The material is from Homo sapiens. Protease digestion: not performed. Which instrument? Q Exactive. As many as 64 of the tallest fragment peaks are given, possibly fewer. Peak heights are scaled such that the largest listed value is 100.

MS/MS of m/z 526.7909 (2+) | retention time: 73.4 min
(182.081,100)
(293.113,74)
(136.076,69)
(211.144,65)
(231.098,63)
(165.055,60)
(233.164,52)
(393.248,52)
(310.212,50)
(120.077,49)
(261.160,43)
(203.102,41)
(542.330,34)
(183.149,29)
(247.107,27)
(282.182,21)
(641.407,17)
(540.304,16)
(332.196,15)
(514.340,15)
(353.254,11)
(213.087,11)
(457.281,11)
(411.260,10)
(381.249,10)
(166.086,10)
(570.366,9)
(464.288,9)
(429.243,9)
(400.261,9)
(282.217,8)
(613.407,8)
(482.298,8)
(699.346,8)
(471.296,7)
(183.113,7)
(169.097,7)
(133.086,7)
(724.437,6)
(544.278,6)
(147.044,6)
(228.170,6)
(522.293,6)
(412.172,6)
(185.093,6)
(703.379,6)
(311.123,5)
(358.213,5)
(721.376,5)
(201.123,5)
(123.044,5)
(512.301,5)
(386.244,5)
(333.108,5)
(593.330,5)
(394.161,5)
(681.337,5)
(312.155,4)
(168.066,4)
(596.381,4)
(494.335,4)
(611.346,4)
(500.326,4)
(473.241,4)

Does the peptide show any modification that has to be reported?
None.

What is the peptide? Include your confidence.
FLAPLVTEY 99%

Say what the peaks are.
136.076	Imm-Y
182.081	y1
233.164	a2
261.160	b2
282.182	internal LAP
293.113	y2-18
310.212	internal PLV
311.123	y2
332.196	b3
381.249	internal APLV
394.161	y3-18
411.260	internal PLVT
412.172	y3
514.340	a5
540.304	internal PLVTE
542.330	b5
613.407	a6
641.407	b6
721.376	y6
724.437	b7-18

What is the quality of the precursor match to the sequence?
The theoretical m/z is 526.7868, which gives an error of +7.8 ppm.

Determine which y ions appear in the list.
y1, y2, y3 and y6.

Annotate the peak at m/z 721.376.
m/z 721.376 is labelled y6, which refers to the last 6 residues (PLVTEY), charge 1+.